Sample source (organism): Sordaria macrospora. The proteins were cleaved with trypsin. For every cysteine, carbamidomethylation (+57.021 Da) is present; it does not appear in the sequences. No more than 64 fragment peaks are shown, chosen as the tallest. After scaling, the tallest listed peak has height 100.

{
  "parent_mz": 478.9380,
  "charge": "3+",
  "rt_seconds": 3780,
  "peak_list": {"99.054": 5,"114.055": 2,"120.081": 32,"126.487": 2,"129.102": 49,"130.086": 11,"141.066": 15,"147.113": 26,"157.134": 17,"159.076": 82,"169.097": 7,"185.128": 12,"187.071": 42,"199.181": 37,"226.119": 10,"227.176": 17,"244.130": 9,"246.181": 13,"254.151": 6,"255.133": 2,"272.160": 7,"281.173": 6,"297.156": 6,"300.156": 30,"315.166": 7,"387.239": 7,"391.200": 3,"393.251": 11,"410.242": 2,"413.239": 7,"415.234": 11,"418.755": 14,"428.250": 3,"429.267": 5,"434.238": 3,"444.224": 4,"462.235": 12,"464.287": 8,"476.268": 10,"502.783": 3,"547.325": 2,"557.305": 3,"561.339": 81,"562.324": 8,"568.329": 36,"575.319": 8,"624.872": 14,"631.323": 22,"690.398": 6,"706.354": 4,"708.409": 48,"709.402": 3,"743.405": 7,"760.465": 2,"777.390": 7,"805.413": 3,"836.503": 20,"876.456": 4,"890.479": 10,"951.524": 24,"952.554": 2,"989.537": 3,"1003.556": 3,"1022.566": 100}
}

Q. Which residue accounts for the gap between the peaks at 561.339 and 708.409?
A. gap=147.070; residue=phenylalanine (F); residue mass=147.068

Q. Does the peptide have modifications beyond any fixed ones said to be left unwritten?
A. No modification to report.

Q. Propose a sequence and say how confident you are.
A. DAIIADKFPAFVK - very high

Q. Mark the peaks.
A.
ion	m/z
y1	147.113
y2	246.181
y3	393.251
y4	464.287
y5	561.339
y5^2	281.173
y6	708.409
y7	836.503
y7^2	418.755
y8	951.524
y8^2	476.268
y9	1022.566
y10^2	568.329
y11^2	624.872
b2	187.071
b3	300.156
b4	413.239
y1-H2O	129.102
y1-NH3	130.086
y7-NH3^2	410.242
y9-H2O^2	502.783
a2	159.076
a3	272.160
internal AI-CO	157.134
internal PA	169.097
internal AI	185.128
internal II-CO	199.181
internal II	227.176
internal DK	244.130
internal ADK	315.166
internal DKF	391.200
internal PAFV	415.234
internal IADK	428.250
internal ADKF	462.235
F immonium	120.081

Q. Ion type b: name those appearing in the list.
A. b2, b3 and b4.

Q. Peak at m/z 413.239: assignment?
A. m/z 413.239 is due to b4, that is, the first 4 residues (DAII), charge 1+.